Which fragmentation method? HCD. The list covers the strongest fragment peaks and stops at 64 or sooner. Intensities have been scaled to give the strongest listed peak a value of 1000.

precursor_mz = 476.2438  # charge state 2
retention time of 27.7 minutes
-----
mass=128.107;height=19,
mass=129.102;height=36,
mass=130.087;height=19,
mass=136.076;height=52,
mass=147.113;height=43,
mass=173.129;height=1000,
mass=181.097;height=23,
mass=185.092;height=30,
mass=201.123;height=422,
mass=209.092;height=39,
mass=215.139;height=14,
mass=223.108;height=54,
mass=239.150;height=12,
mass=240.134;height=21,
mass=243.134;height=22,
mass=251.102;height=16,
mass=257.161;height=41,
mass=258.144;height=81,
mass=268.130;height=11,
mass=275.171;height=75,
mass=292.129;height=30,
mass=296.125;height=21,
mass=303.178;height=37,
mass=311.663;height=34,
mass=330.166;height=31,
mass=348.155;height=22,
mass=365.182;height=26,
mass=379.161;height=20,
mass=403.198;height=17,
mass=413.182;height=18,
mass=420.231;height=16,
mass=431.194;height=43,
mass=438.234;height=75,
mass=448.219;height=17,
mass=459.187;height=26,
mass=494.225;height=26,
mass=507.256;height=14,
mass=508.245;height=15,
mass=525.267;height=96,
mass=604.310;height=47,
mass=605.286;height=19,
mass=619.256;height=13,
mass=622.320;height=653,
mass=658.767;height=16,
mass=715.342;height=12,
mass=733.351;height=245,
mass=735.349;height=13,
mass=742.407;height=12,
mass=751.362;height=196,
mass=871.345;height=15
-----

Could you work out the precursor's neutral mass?
Computed: 950.473 Da. Method: (m/z − 1.00728) × 2.

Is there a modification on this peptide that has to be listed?
No, none to report.

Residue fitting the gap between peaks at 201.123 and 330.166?
gap=129.043; residue=glutamate (E); residue mass=129.043

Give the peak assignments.
173.13 = a2, 622.32 = y5, 201.12 = b2, 733.35 = y6-H2O, 751.36 = y6, 525.27 = y4, 258.14 = y2-NH3, 275.17 = y2, 438.23 = y3, 223.11 = int SY-CO, 136.08 = Y immonium, 604.31 = y5-H2O, 147.11 = y1, 257.16 = y2-H2O, 129.10 = y1-H2O, 311.66 = y5²⁺, 330.17 = b3, 292.13 = int YQ, 185.09 = int PS, 243.13 = int LE, 348.16 = int PSY, 379.16 = int SYQ, 130.09 = y1-NH3, 251.10 = int SY, 508.25 = y4-NH3, 507.26 = y4-H2O, 215.14 = int LE-CO

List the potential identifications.
#1 SLEPSYQK: very high, 99%

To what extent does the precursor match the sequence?
Referenced to the computed m/z of 476.2427, the error is +2.2 ppm.

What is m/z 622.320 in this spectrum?
The peak at m/z 622.320 is y5: the last 5 residues (PSYQK), charge 1+.

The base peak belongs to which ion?
At m/z 173.129: a2, corresponding to the first 2 residues (SL), charge 1+, minus CO.